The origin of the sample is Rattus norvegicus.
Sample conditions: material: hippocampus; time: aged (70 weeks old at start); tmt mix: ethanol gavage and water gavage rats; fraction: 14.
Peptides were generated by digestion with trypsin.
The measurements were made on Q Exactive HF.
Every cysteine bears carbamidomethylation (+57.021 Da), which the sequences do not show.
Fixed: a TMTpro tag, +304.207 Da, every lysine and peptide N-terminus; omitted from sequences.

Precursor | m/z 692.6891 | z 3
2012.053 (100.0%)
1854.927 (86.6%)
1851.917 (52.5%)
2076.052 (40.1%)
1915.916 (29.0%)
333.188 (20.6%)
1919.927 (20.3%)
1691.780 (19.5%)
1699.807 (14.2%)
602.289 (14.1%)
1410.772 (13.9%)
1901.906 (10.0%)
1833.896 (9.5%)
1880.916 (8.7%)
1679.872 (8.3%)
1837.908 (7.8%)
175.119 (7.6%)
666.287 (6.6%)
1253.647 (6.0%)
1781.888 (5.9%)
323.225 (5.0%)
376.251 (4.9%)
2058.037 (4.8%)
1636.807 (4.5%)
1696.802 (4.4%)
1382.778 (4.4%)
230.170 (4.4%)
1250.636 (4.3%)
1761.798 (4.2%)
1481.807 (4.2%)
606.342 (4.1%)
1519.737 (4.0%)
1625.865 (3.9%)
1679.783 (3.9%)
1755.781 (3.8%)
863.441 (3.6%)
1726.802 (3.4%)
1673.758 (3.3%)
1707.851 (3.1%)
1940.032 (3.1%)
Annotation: y1 (175.119), y3 (333.188), y6 (666.287), b1 (376.251), b3 (606.342), b5 (863.441), b7 (1410.772), b8 (1481.807), y6-CH4SO (602.289), y12-CH4SO (1636.807), b10-CH4SO (1679.872), a7 (1382.778), precursor (2076.052)
First choice: ATEQEKDAM(+15.99)DSAR, 90%
Elemental formula: C72[13C]14H144N20[15N]4O32S; Calculated monoisotopic mass: 2075.0450 Da; Mass error: +0.2 ppm; Share of listed intensity explained: 24%; Cleavages seen: 7 of 12; From protein: Ecm29 proteasome adaptor and scaffold (Ecpas, A0A8I6A123); Position in protein: 1358-1370; Taxon: Rattus norvegicus; Measured neutral mass: 2075.045 Da; Stretches of unproven order: T2-E3, Q4-E5, K6-D7, M9-D10, S11-A12